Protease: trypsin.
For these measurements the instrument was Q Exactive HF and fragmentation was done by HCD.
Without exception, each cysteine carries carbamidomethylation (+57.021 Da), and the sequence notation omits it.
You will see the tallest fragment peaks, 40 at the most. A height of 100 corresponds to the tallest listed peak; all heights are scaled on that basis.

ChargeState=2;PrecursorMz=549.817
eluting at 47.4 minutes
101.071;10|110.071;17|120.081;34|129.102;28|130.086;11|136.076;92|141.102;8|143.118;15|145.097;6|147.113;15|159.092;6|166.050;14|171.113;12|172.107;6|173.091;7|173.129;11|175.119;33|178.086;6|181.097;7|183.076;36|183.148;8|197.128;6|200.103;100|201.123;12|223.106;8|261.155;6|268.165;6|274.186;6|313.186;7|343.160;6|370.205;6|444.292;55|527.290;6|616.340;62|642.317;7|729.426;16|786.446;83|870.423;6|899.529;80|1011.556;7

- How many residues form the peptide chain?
  The peptide has 11 residues.

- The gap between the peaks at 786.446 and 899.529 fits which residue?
  Taking the difference yields 113.083, in agreement with leucine or isoleucine (L/I), residue mass 113.084.

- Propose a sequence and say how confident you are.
  AQLGIGDGLVR
P(correct): 99%

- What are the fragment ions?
  101.071 -> imm. Q, 143.118 -> LG-CO internal, 171.113 -> LG internal, 172.107 -> a2, 175.119 -> y1, 183.076 -> b2-NH3, 200.103 -> b2, 274.186 -> y2, 313.186 -> b3, 343.160 -> GIGD internal, 370.205 -> b4, 444.292 -> y4, 616.340 -> y6, 729.426 -> y7, 786.446 -> y8, 899.529 -> y9

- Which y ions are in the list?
  y1, y2, y4, y6, y7, y8 and y9.

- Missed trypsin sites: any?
  No site was missed.